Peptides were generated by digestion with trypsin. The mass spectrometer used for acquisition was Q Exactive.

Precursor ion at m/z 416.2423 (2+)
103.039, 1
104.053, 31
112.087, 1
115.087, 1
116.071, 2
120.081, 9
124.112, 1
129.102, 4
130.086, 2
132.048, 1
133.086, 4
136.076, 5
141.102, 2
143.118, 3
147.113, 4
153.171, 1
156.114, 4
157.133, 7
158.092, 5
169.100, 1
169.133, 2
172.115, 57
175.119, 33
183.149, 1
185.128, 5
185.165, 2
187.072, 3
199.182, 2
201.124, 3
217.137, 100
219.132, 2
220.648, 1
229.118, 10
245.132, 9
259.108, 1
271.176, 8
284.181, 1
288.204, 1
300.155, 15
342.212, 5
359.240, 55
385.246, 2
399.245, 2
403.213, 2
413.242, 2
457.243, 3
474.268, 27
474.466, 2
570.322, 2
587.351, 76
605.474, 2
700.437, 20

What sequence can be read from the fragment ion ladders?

Charge 2+ and m/z 416.2423 put the neutral mass of the precursor at 830.470 Da.

y-ion series, C-terminus onward, starting at 19.018 (water plus a proton):
y1 175.119: +156.101 = R
y2 288.204: +113.085 = L/I
y3 359.240: +71.036 = A
y4 474.268: +115.028 = D
y5 587.351: +113.083 = L/I
y6 700.437: +113.086 = L/I
From the last y ion up to MH+: 131.04 = M

Matched peptide: MILDAIR. Calculated mass: 830.468 Da. The mass differences alone cannot distinguish L from I.

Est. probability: 0.99
Fragment ions:
immonium M: 104.053
immonium R-NH3: 112.087
internal AI-CO: 157.133
y1-NH3: 158.092
y1: 175.119
internal AI: 185.128
internal DA: 187.072
internal LD-CO: 201.124
a2: 217.137
internal LD: 229.118
b2: 245.132
y2-NH3: 271.176
y2: 288.204
internal LDA: 300.155
y3-NH3: 342.212
y3: 359.240
internal ILDA: 413.242
y4-NH3: 457.243
y4: 474.268
y5-NH3: 570.322
y5: 587.351
y6: 700.437